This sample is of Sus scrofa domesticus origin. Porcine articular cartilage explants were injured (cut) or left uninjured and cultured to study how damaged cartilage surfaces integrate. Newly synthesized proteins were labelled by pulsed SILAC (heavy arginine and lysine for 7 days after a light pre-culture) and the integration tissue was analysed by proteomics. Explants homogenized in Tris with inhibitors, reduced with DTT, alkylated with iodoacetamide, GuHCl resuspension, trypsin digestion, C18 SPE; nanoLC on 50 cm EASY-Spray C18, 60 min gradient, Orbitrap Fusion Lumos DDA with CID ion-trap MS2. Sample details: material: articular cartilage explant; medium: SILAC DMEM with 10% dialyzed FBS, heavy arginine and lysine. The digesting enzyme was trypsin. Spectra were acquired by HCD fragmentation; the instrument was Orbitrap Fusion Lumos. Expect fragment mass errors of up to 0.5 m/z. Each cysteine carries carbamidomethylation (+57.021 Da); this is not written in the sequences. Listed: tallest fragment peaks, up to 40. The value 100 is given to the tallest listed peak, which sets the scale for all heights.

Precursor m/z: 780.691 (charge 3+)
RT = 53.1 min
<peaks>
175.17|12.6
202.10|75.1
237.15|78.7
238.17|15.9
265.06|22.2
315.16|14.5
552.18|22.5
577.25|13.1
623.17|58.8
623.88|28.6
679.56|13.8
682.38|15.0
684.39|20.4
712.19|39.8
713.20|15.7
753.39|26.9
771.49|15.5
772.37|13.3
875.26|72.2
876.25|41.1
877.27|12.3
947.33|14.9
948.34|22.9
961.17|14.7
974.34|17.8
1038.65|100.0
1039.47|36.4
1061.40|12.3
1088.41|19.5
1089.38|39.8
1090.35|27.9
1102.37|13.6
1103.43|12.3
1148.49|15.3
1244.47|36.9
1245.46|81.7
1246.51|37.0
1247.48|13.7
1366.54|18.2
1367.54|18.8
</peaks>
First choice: TYGVRPPSETYDVYCYVDR (prob. 99%)
Formula: C104H150N26O34S
Calculated mass: 2339.0528 Da
Intensity explained: 50%
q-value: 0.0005
Measured neutral mass: 2339.051 Da
Order not fixed by the main ion series: T1-Y2, G3-R5, P6-T10, Y16-D18
Matched peaks: y_1 175.17 | a_2 237.15 | b_2 265.06 | y_4 552.18 | b_5 577.25 | y_5 712.19 | y_5 13C 713.20 | b_7-H2O 753.39 | y_6 875.26 | y_6 13C 876.25 | y_7 974.34 | y_17²⁺ 1038.65 | b_10 1088.41 | y_8 1089.38 | y_8 13C 1090.35 | b_12 1366.54 | b_12 13C 1367.54